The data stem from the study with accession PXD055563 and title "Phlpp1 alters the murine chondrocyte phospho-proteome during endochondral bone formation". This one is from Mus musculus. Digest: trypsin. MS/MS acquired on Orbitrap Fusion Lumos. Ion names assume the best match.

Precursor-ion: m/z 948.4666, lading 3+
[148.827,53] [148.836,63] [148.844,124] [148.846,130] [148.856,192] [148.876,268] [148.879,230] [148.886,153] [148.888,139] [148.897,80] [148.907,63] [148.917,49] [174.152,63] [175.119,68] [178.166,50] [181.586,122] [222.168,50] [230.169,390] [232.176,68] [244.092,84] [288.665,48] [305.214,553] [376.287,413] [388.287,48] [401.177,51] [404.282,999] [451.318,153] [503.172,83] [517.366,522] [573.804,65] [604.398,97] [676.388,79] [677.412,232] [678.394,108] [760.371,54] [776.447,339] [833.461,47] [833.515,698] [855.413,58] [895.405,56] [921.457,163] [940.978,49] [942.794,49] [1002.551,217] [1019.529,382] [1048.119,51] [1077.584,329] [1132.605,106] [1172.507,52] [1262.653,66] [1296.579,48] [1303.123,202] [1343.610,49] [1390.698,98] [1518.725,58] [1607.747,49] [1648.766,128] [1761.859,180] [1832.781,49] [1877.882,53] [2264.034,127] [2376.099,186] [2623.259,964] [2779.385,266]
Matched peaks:
244.092 → int. DQ
305.214 → whole tag
376.287 → a1
401.177 → int. EDR
404.282 → b1
451.318 → y1
517.366 → b2
604.398 → b3
677.412 → y3
776.447 → b5
833.515 → y4
942.794 → precursor-NH3^3
1019.529 → b7
1077.584 → y6
1132.605 → b8
1390.698 → b10
1518.725 → y10-CH4SO
2264.034 → b17
2376.099 → y18-CH4SO
Best candidate: [+304.2071]-VISGDQDLEENM[+15.9949]DEDRPEK[+304.2071]
P(correct): 99%
Calculated monoisotopic mass: 2842.3788 Da; Precursor mass error: -0.3 ppm; Cleavages seen: 12 of 18; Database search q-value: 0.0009; Protein: NudC domain-containing protein 1 (Nudcd1, Q6PIP5); Protein's organism: Mus musculus; Order taken from the database: G4-D5, Q6-D7, N11-D13, E14-D15